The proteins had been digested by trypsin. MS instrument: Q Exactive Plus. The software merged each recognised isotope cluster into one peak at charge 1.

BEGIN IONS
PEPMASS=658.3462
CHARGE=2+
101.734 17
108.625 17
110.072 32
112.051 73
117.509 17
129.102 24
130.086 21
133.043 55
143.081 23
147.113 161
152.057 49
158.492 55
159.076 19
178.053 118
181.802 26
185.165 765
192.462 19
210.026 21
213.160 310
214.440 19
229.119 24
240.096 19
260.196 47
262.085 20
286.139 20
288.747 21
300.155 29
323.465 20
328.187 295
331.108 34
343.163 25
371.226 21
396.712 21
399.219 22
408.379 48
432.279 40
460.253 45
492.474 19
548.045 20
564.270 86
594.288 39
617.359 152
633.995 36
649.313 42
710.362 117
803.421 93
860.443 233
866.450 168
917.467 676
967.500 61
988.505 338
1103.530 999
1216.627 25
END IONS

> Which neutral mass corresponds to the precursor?
1314.678 Da. Working: subtract the proton mass 1.00728 from the m/z, then multiply by 2.

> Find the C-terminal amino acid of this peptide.
Lysine [K].

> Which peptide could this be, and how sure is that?
VLDAGGGEGQTAIK
Certainty: 0.99

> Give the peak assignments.
y1-18 (129.102) | y1-17 (130.086) | y1 (147.113) | a2 (185.165) | b2 (213.160) | internal-LD (229.119) | y2 (260.196) | internal-LDA (300.155) | b3 (328.187) | a4 (371.226) | b4 (399.219) | y4 (432.279) | y6 (617.359) | y8 (803.421) | y9 (860.443) | y10 (917.467) | y11 (988.505) | y12 (1103.530) | y13 (1216.627)

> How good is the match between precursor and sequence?
The error is -0.1 ppm, given a calculated m/z of 658.3462.

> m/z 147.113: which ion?
m/z 147.113 is identified as y1, representing the last residue (K), charge 1+.

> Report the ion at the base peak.
m/z 1103.530 is labelled y12, which refers to the last 12 residues (DAGGGEGQTAIK), charge 1+.

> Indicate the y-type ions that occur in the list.
y1, y2, y4, y6, y8, y9, y10, y11, y12 and y13.